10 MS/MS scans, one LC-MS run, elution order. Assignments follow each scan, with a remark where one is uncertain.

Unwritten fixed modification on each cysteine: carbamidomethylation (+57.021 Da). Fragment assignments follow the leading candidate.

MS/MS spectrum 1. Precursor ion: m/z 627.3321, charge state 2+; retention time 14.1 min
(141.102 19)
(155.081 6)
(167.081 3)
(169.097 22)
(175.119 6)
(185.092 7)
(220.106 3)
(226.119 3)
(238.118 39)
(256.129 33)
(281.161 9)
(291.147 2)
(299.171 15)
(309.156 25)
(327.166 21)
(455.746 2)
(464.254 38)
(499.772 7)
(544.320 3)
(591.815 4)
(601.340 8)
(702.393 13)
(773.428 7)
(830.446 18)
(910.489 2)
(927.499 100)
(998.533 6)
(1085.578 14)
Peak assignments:
141.102	a2
155.081	int(PG)
167.081	int(PS-H2O)
169.097	b2
175.119	y1
185.092	int(PS)
226.119	int(APG)
238.118	b3-H2O
256.129	b3
299.171	a4
309.156	b4-H2O
327.166	b4
455.746	y10-NH3++
464.254	y10++
499.772	y11++
544.320	y5
591.815	y13++
601.340	y6
702.393	y7
773.428	y8
830.446	y9
927.499	y10
998.533	y11
1085.578	y12
Candidate: APSAPGATGAAVQR [high, 99%]
Modifications: none
Bond coverage: 10 of 13
From protein: Holdfast synthesis protein HfsA (hfsA, A0A0H3CCB5)
Protein positions: 385-398

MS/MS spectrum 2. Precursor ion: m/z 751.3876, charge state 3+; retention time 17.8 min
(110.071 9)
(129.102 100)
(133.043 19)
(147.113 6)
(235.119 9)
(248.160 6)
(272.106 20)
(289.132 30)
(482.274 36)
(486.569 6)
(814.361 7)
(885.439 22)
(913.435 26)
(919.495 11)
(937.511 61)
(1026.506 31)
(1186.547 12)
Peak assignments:
110.071	Imm-H
129.102	y1-H2O
133.043	Imm-C(cam)
147.113	y1
235.119	int(PH)
248.160	y2
289.132	int(CK)
482.274	y4
814.361	b7
885.439	b16++
913.435	b8
919.495	y9-H2O
937.511	y9
1026.506	b9
1186.547	b10
Candidate: EDVERGQVLCKPGSITPHTK isolated at M+1 [fairly high, 90%]
Modifications: only the fixed ones
Bond coverage: 8 of 19
From protein: Elongation factor Tu (tufA, Q99QM0)
Protein positions: 287-306

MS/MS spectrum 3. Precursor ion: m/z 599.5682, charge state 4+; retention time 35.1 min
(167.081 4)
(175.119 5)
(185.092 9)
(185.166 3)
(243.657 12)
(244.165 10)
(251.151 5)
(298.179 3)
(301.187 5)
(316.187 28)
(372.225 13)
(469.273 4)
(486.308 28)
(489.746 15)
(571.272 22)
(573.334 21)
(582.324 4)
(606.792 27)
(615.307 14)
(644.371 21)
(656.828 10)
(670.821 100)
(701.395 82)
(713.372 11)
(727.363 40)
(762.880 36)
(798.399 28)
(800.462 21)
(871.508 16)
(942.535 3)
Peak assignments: nothing assigned
Candidate: none found

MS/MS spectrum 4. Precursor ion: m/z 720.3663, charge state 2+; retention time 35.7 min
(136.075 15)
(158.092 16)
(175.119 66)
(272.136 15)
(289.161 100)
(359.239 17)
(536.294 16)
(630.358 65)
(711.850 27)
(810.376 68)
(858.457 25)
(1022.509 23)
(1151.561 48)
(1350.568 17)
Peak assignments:
158.092	y1-NH3
175.119	y1
272.136	y2-NH3
289.161	y2
536.294	y9++
630.358	y5
711.850	parent-NH3++
810.376	b8
858.457	y7
1022.509	b10
1151.561	b11
Candidate: DN[-17.0265]GVGRLDLVENR [medium, 70%]

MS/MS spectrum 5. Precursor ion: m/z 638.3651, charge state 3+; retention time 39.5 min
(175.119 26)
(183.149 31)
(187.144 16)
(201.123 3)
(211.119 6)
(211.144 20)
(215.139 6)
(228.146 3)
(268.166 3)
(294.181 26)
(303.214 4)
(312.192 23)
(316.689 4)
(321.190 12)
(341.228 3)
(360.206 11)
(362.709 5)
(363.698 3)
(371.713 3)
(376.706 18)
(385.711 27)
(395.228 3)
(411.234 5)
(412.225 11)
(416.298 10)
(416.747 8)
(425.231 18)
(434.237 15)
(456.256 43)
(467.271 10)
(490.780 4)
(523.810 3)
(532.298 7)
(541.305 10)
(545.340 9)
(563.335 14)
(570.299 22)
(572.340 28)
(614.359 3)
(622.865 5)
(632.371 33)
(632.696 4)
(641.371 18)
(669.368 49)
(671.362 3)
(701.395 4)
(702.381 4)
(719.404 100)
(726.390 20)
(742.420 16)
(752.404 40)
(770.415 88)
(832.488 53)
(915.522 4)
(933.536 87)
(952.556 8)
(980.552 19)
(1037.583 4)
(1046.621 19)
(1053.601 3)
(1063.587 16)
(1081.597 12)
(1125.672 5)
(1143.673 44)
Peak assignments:
175.119	y1
183.149	int(PL-CO)
187.144	int(LT-CO)
201.123	int(VT)
211.119	b2-NH3
211.144	int(PL)
215.139	int(LT)
228.146	b2
294.181	int(TPL-H2O)
303.214	y2
312.192	int(TPL)
316.689	y5++
341.228	b3
360.206	y6++
376.706	b8-H2O++
385.711	b8++
416.298	y3
416.747	y7++
425.231	b9-H2O++
434.237	b9++
456.256	b4
467.271	y8++
490.780	b10++
523.810	y9++
532.298	b11-H2O++
541.305	b11++
545.340	y4
563.335	y10-H2O++
570.299	b6
572.340	y10++
614.359	y5-H2O
622.865	y11++
632.371	y5
632.696	parent-NH3+++
641.371	a7
669.368	b7
701.395	y6-H2O
702.381	y6-NH3
719.404	y6
742.420	a8
752.404	b8-H2O
770.415	b8
832.488	y7
915.522	y8-H2O
933.536	y8
952.556	a10
980.552	b10
1046.621	y9
1053.601	a11
1063.587	b11-H2O
1081.597	b11
1125.672	y10-H2O
1143.673	y10
Candidate: ARLN[+0.9840]GGVTPLTLSSELKR [high, 99%]
Modifications: deamidation on N4
Bond coverage: 15 of 17
From protein: Soluble lytic murein transglycosylase SdpA (sdpA, A0A0H3C7P1)
Protein positions: 663-680

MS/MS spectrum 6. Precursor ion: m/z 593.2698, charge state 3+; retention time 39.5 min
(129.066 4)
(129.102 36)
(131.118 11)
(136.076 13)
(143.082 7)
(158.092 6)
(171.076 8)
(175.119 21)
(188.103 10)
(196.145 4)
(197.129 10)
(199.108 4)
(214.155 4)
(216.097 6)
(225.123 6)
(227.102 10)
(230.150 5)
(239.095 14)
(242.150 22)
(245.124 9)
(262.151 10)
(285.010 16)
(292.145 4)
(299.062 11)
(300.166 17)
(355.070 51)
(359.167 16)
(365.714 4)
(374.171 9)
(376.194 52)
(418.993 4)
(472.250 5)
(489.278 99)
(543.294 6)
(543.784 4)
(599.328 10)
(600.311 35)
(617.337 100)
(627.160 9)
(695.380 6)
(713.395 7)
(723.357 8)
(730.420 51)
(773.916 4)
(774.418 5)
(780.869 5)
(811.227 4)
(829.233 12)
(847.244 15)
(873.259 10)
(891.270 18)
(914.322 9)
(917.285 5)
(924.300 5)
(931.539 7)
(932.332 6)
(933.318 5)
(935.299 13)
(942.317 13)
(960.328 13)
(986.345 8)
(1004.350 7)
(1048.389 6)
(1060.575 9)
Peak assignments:
136.076	Imm-Y
158.092	y1-NH3
175.119	y1
188.103	a2
214.155	int(LQ-CO)
216.097	b2
242.150	int(LQ)
245.124	y2-NH3
262.151	y2
300.166	y5-H2O++
359.167	y3-NH3
365.714	y6++
376.194	y3
472.250	y4-NH3
489.278	y4
599.328	y5-H2O
600.311	y5-NH3
617.337	y5
713.395	y6-NH3
730.420	y6
917.285	b9-H2O
935.299	b9
1048.389	b10
Candidate: NTDGSTDYGILQINSR, carrying an aluminium ion in place of three protons (+23.958 Da) at an undetermined site [fairly high, 90%]
From protein: Lysozyme C (LYZ, P00698)
Protein positions: 64-79

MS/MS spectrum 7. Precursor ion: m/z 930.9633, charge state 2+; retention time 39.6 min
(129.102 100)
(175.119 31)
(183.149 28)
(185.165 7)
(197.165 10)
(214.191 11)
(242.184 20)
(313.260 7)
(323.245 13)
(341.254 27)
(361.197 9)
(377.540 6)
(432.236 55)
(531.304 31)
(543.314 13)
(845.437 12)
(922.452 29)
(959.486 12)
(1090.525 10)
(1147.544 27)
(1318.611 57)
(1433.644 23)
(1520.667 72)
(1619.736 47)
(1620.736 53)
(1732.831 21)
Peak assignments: nothing assigned
Candidate: unassigned

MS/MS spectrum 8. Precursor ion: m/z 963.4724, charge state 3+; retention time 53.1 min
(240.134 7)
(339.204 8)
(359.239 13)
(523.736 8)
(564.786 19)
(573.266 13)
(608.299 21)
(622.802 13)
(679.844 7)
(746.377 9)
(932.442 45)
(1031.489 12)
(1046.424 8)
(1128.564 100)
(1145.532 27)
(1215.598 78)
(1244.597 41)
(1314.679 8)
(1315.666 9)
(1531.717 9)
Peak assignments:
359.239	y3
523.736	b10++
564.786	y11++
573.266	b11++
608.299	y12++
622.802	b12++
746.377	y7
932.442	y9
1128.564	y11
1145.532	b11
1215.598	y12
1244.597	b12
1531.717	y15
Candidate: N[+0.9840]GLDTSKVDDVVLGCVSPVGEQGSDIAR [low, 60%]

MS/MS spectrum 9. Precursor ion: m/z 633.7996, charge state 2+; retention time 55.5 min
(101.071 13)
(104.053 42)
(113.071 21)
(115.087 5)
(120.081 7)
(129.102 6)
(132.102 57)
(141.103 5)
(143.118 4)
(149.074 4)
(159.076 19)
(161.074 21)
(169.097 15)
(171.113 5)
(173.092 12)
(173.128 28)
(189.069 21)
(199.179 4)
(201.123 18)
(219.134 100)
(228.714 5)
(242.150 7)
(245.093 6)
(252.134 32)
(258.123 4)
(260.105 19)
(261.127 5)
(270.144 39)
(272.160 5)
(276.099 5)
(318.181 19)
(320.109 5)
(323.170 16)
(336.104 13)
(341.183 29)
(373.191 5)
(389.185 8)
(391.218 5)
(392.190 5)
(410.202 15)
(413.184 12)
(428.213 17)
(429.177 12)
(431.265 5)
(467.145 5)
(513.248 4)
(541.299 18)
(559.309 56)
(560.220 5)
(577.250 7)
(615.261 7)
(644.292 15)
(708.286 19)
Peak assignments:
101.071	Imm-Q
104.053	Imm-M
132.102	y1
141.103	int(PA-CO)
159.076	int(AS)
161.074	a2
169.097	int(PA)
173.092	int(AT)
189.069	b2
201.123	y2-H2O
219.134	y2
242.150	int(QL)
252.134	int(PAT-H2O)
270.144	int(PAT)
272.160	y3-H2O
276.099	int(M[+15.9949]Q)
336.104	b3
341.183	int(PATA)
373.191	int(QLM)
389.185	int(M[+15.9949]QL)
391.218	y4
428.213	int(PATAS)
513.248	b5-CH4SO
541.299	y6-H2O
559.309	y6
560.220	b5-NH3
577.250	b5
644.292	b6-CH4SO
708.286	b6
Candidate: GMM[+15.9949]QLMPATASL [fairly high, 90%]; GM[+15.9949]MQLMPATASL [very low, 10%]
Modifications: oxidation on M3
Bond coverage: 7 of 11
From protein: Soluble lytic murein transglycosylase SdpA (sdpA, A0A0H3C7P1)
Protein positions: 554-565

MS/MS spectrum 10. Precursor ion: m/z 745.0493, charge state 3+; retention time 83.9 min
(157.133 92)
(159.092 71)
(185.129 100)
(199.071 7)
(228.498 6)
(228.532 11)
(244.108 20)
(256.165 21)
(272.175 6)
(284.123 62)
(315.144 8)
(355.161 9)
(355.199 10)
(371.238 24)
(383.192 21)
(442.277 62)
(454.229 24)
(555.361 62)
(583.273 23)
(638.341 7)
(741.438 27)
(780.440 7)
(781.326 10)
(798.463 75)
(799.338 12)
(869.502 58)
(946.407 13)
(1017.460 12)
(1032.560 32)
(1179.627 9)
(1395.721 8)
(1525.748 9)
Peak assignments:
157.133	a2
159.092	Imm-W
185.129	b2
244.108	int(GW)
256.165	b3
284.123	int(PAD)
315.144	int(AGW)
355.161	int(APAD)
371.238	y3
383.192	int(PADV)
442.277	y4
454.229	int(PADVA)
555.361	y5
583.273	int(PADVAE)
741.438	y6
798.463	y7
869.502	y8
1032.560	y9
1179.627	y10
Candidate: ALAPADVAESEFYAGWIALT[-18.0106]R [fairly high, 85%]
Modifications: dehydration on T20
Bond coverage: 10 of 20
From protein: Soluble lytic murein transglycosylase SdpA (sdpA, A0A0H3C7P1)
Protein positions: 332-352

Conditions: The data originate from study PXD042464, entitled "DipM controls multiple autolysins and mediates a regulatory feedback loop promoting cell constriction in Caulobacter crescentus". Sample source (organism): Caulobacter vibrioides. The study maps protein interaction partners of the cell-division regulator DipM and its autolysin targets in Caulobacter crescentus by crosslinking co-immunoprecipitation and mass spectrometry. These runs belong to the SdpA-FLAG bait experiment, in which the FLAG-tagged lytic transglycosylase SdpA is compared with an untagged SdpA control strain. Experimental condition: strain: NA1000 derivative; material: cells; extract: anti-FLAG co-immunoprecipitation after formaldehyde crosslinking. Digest: trypsin. Precursors were fragmented using HCD; instrument: Q Exactive Plus.